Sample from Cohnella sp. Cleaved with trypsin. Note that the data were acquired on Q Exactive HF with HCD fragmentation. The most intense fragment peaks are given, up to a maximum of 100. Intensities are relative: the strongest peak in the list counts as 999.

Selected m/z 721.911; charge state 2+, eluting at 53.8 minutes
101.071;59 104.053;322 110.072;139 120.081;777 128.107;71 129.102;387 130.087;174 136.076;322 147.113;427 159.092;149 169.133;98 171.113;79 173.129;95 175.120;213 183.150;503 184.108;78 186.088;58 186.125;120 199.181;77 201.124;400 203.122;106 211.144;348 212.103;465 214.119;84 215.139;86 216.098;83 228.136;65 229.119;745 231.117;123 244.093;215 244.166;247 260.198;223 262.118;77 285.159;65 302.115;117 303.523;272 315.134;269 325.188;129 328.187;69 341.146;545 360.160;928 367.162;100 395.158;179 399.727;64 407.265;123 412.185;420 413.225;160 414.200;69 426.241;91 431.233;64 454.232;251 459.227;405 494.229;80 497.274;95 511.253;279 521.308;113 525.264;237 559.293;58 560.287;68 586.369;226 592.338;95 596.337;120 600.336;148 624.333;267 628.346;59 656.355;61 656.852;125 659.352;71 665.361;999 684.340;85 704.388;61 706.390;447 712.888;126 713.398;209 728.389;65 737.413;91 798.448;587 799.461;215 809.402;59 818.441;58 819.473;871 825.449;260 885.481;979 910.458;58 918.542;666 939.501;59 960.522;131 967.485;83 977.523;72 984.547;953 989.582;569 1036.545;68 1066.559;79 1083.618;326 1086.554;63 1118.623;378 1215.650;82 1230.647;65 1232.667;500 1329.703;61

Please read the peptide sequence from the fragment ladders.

A precursor at m/z 721.911 with charge 2+ means a neutral mass of 1441.807 Da.

The y ions, taken from the C-terminus, build up from water plus a proton (19.018):
y1 147.113: +128.095 = K
y2 260.198: +113.085 = L/I
y3 407.265: +147.067 = F
y4 521.308: +114.043 = N
y6 706.390: +185.082 = maybe A + N, or G + Q; order not shown
y7 819.473: +113.083 = L/I
y8 918.542: +99.069 = V
y9 989.582: +71.040 = A
y10 1118.623: +129.041 = E
y11 1232.667: +114.044 = N
y12 1329.703: +97.036 = P
Mass difference, last y ion to MH+: 113.11 = L/I

b series, read from the N-terminus, beginning at a proton (1.007):
b2 211.144: +210.137 = maybe L/I + P; order not shown
b3 325.188: +114.044 = N
b4 454.232: +129.044 = E
b5 525.264: +71.032 = A
b6 624.333: +99.069 = V
b7 737.413: +113.080 = L/I
b 1036.545: +299.132 = a gap that this step does not resolve
Remaining mass between the last b ion and MH+ - H2O: 388.26 = a gap that this step does not resolve

The steps fix LPNEAVL[gap 185.082]NFLK, where a mass stands for residues that they leave open. Any L could be I.

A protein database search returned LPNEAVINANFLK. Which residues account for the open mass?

185.082: NA, 185.080 by calculation
Its calculated mass is 1441.793 Da, and the precursor gives 1441.807.

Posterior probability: 90%
Labelled peaks:
ion	m/z
Imm-F	120.081
y1-H2O	129.102
y1-NH3	130.087
y1	147.113
a2	183.150
b2	211.144
y2	260.198
b3	325.188
int PNE	341.146
y3	407.265
int PNEA	412.185
int NEAV	414.200
b4	454.232
a5	497.274
int PNEAV	511.253
y4	521.308
b5	525.264
a6	596.337
b6	624.333
y12-H2O^2	656.355
y12-NH3^2	656.852
y12^2	665.361
y6	706.390
prec-NH3^2	713.398
b7	737.413
y7	819.473
y8	918.542
y9	989.582
b10	1036.545
y10	1118.623
y11-NH3	1215.650
y11	1232.667
y12	1329.703